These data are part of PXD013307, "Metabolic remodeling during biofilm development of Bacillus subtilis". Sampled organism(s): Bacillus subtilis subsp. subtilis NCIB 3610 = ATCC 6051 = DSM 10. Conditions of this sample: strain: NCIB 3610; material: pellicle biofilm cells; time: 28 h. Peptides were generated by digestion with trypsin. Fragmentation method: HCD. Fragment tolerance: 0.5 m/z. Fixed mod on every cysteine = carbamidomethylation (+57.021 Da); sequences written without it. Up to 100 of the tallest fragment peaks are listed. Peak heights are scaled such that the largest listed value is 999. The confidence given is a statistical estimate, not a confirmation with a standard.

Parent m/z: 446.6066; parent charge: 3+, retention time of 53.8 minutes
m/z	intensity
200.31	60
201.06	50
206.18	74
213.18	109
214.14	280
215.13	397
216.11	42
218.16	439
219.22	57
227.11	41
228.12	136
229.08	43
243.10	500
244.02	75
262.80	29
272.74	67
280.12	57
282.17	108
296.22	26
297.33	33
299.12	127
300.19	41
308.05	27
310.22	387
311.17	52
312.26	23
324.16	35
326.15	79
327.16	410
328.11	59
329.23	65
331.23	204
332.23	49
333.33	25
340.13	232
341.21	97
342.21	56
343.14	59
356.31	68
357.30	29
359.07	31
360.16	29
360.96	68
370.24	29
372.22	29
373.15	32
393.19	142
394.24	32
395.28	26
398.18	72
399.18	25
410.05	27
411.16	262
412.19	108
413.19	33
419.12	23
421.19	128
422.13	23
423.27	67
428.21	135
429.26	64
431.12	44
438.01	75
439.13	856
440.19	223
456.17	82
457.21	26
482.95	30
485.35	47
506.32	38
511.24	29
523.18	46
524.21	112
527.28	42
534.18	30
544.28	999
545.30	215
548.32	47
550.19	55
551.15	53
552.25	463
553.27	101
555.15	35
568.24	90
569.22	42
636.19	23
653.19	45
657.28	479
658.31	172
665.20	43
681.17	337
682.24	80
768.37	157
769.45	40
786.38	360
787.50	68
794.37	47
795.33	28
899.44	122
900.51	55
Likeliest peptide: IEPVIEIVNIAK [confident]
Modified residues: none
Molecular formula: C62H108N14O18
Monoisotopic mass: 1336.7966 Da
Error: +1.0 ppm
Explained intensity: 60%
From protein: Peptidase T (pepT, P55179)
Measured neutral mass: 1336.798 Da
Order not shown by the fragments: I1-E2, V8-N9, A11-K12
Peak assignments:
218.16  y2 +AK
331.23  y3 +I
544.28  y5 +VN
657.28  y6 +I
786.38  y7 +E
899.44  y8 +I
243.10  b2 +IE
340.13  b3 +P
439.13  b4 +V
552.25  b5 +I
681.17  b6 +E
794.37  b7 +I
428.21  y4-NH3
768.37  y7-H2O
421.19  b4-H2O
215.13  a2
411.16  a4
422.13  b4-H2O 13C
440.19  b4 13C
545.30  y5 13C
553.27  b5 13C
658.31  y6 13C
682.24  b6 13C
769.45  y7-H2O 13C
787.50  y7 13C
795.33  b7 13C
900.51  y8 13C